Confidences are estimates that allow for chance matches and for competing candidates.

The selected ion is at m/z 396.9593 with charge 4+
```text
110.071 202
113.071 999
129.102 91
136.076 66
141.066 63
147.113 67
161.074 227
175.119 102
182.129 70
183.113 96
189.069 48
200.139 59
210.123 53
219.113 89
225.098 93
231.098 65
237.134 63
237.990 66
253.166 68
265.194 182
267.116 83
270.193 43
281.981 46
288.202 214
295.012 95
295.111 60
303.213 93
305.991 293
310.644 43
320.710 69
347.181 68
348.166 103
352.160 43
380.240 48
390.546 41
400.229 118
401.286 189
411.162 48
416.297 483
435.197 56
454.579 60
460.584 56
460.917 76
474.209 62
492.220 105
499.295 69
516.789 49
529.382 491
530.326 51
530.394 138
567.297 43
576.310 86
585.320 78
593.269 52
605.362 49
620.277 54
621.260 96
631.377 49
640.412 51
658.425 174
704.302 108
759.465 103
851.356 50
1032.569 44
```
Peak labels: 147.113 -> y1; 303.213 -> y2; 416.297 -> y3; 529.382 -> y4; 265.194 -> y4++; 658.425 -> y5; 380.240 -> y6++; 1032.569 -> y9; 516.789 -> y9++; 585.320 -> y10++; 390.546 -> y10+++; 189.069 -> b2; 129.102 -> y1-H2O; 200.139 -> y3-NH3++; 640.412 -> y5-H2O; 320.710 -> y5-H2O++; 576.310 -> y10-H2O++; 161.074 -> a2; 411.162 -> internal HSGE; 110.071 -> imm H
Call: GMQVHSGETEILRK
Match confidence: very strong, 99%
Mass error: -0.6 ppm; Backbone bonds with an ion: 9 of 13; Precursor neutral mass: 1583.808 Da; Residues the ladder does not order: G1-M2, Q3-V4, S6-E8

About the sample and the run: The sample is from Homo sapiens. Fragmentation technique: HCD.